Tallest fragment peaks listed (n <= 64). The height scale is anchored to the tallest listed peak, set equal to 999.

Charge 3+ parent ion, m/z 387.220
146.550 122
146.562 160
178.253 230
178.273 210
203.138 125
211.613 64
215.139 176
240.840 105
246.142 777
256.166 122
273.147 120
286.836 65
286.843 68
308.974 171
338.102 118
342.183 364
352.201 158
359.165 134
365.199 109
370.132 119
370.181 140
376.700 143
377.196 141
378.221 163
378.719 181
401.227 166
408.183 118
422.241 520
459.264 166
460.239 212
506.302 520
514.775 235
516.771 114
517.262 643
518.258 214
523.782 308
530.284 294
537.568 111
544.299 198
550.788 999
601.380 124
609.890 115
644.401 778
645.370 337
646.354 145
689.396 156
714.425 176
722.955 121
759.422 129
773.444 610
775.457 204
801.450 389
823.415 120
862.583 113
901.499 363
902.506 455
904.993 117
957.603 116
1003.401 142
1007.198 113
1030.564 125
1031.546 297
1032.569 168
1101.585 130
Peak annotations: z5 (644.401) | c4 (517.262) | z6 (773.444) | c8^2+ (506.302) | z7+1 (902.506) | c6 (801.450) | z7 (901.499) | y8^2+ (523.782) | z8+1 (1031.546) | y8-18^2+ (514.775) | a2 (215.139) | y7^2+ (459.264) | c6^2+ (401.227)
Suggested sequence: LEQEKRLPF (very high)
Formula: C53H86N14O15 | Calculated mass: 1158.6397 Da | Intensity explained: 35% | Species: Homo sapiens | Measured neutral mass: 1158.638 Da | Order taken from the database: K5-R6, L7-P8

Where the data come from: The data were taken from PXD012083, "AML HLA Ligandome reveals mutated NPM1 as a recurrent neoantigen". The sample was taken from Homo sapiens. The sample: clinical group: acute myeloid leukemia; extract: HLA-bound peptides (immunoprecipitation). Enzyme field: none; sample not digested. Tandem mass spectra were obtained by EThcD.